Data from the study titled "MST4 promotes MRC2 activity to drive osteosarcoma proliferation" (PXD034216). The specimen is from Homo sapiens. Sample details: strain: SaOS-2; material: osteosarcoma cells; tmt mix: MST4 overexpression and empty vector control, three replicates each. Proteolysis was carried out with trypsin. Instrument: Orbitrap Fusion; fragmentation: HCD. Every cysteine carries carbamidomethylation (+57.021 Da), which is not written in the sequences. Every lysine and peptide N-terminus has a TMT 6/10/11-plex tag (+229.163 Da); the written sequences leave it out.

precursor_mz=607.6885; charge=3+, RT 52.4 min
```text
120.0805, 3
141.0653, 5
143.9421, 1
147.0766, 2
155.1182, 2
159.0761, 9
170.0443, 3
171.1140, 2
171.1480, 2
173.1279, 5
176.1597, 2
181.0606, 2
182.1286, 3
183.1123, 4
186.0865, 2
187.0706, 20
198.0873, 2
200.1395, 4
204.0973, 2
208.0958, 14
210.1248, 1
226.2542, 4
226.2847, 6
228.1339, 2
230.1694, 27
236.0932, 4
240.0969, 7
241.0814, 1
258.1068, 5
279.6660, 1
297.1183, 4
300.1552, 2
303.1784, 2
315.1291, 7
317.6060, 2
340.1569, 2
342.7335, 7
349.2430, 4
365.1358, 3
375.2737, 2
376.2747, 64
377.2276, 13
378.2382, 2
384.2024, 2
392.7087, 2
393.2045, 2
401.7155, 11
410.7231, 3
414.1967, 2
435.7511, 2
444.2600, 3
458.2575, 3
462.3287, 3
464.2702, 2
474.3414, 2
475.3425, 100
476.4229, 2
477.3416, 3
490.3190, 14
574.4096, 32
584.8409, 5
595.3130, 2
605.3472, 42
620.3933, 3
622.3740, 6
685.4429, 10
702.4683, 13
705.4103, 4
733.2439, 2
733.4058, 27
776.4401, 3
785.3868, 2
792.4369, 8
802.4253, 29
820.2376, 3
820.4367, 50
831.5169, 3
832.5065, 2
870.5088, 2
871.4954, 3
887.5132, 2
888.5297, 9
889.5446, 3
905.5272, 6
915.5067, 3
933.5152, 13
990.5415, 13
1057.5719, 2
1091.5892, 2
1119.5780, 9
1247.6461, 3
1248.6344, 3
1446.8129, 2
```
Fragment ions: 376.2747 (y1+) | 475.3425 (y2+) | 574.4096 (y3+) | 702.4683 (y4+) | 831.5169 (y5+) | 888.5297 (y6+) | 490.3190 (b2+) | 605.3472 (b3+) | 733.4058 (b4+) | 820.4367 (b5+) | 933.5152 (b6+) | 990.5415 (b7+) | 1119.5780 (b8+) | 1247.6461 (b9+) | 685.4429 (y4-NH3+) | 802.4253 (b5-H2O+) | 915.5067 (b6-H2O+) | 349.2430 (a1+) | 462.3287 (a2+) | 705.4103 (a4+) | 792.4369 (a5+) | 905.5272 (a6+) | 1091.5892 (a8+) | 159.0761 (int(GE-CO)) | 171.1140 (int(LG)) | 187.0706 (int(GE)) | 200.1395 (int(QV-CO)) | 228.1339 (int(QV)) | 240.0969 (int(EQ-H2O)) | 258.1068 (int(EQ)) | 297.1183 (int(GEQ-H2O)) | 300.1552 (int(LGE)) | 315.1291 (int(GEQ)) | 414.1967 (int(GEQV)) | 120.0805 (Imm-F) | 230.1694 (whole tag)
Top candidate: FLDQSLGEQVVK (99%)
Molecular formula: C77[13C]8H139N17[15N]2O24 | Precursor error: -0.7 ppm | Bonds covered: 10 of 11 | Protein match: Small subunit processome component 20 homolog (UTP20, O75691) | Stretches of unproven order: F1-L2